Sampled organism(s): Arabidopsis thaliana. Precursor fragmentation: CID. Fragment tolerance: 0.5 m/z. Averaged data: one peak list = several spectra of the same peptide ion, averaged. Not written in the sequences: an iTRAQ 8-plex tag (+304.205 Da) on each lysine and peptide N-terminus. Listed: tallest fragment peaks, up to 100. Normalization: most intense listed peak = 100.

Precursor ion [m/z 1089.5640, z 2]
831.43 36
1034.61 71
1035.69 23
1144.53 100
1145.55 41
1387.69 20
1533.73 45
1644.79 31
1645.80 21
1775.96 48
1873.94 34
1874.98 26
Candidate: VIQFLESPEYNMFTR - uncertain, 60% / something unlisted - uncertain, 40%
Peak annotations: [(831.43, "y6+"), (1144.53, "y9+"), (1533.73, "y12+"), (1034.61, "b6+"), (1644.79, "y13-NH3+"), (1035.69, "b6+ iso1"), (1145.55, "y9+ iso1"), (1645.80, "y13-NH3+ iso1")]